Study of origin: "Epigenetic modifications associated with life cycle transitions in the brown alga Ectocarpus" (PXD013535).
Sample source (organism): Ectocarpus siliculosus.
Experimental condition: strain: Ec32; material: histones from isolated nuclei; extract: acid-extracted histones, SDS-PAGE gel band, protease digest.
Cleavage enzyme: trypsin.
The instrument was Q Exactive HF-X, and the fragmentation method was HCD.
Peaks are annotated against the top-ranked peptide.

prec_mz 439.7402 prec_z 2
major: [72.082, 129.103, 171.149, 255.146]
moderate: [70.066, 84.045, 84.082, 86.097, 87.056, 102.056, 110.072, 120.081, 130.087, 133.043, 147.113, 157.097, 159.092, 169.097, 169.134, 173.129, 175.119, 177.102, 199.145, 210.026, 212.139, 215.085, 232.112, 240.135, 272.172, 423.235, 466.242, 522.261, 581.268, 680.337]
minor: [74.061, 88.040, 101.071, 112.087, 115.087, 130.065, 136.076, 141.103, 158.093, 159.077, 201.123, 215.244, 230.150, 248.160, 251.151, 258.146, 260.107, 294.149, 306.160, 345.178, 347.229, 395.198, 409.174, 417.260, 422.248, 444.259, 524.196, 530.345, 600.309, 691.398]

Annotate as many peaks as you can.
mz,ion
72.082,imm(V)
171.149,a2
175.119,y1
680.337,y5
199.145,b2
84.045,imm(Q-NH3)
466.242,y3
581.268,y4
136.076,imm(Y)
112.087,imm(R-NH3)
88.040,imm(D)
101.071,imm(Q)
158.093,y1-NH3

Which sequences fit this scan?
  VVVDYQR 0.98

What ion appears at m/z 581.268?
The peak at m/z 581.268 comes from y4, that is, the last 4 residues (DYQR), charge 1+.

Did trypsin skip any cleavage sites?
No site was missed.

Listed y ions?
y1, y3, y4 and y5.

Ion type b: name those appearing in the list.
b2.